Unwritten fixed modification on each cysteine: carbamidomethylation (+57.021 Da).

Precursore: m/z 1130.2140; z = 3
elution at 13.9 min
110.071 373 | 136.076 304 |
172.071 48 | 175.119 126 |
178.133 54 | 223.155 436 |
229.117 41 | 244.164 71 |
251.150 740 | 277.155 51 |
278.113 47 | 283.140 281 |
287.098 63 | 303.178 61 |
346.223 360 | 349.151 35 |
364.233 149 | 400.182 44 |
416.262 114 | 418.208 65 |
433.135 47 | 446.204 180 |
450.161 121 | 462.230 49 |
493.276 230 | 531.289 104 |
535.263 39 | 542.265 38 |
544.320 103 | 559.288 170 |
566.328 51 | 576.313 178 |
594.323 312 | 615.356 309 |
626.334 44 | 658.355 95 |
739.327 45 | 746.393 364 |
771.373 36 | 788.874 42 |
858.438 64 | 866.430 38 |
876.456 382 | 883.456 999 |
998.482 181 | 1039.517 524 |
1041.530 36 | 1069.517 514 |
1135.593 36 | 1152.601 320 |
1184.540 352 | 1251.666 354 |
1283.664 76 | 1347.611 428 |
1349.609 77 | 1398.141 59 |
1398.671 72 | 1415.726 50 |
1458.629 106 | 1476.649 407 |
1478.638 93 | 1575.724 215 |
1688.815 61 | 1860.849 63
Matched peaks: 110.07 (immonium H), 136.08 (immonium Y), 172.07 (int. NG), 175.12 (y1), 223.16 (a2), 229.12 (int. DL), 251.15 (b2), 277.16 (int. YL), 278.11 (int. YN), 283.14 (int. PGQ), 287.10 (int. NGD), 303.18 (y2), 346.22 (b3-H2O), 349.15 (int. GQY), 364.23 (b3), 400.18 (int. NGDL), 416.26 (y3), 446.20 (int. PGQY), 450.16 (int. YNGD), 462.23 (int. GQYL), 493.28 (b4), 535.26 (y9 2+), 544.32 (y4), 559.29 (int. PGQYL), 566.33 (a5), 576.31 (b5-H2O), 594.32 (b5), 615.36 (y5), 626.33 (b11 2+), 658.36 (int. PGQYLV), 746.39 (y6), 858.44 (b8-H2O), 866.43 (y7-NH3), 876.46 (b8), 883.46 (y7), 998.48 (y8), 1039.52 (b9), 1069.52 (y9), 1152.60 (b10), 1184.54 (y10), 1251.67 (b11), 1347.61 (y11), 1398.14 (y24 2+), 1458.63 (y12-H2O), 1476.65 (y12), 1575.72 (y13), 1688.82 (y14), 1860.85 (y16)
Call: HLLETPGQYLVYNGDLVEYDADHMAQLQR
Assignment confidence: 99%
Precursor mass error: +0.2 ppm | Cleavages seen: 23 of 28 | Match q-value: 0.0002 | Residues whose order the peaks leave open: H1-L2, P6-Q8, Y12-N13, G14-D15

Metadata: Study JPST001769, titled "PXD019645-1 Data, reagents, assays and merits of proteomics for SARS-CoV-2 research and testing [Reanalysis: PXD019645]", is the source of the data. The digest was prepared with trypsin. Which instrument? Orbitrap Fusion Lumos.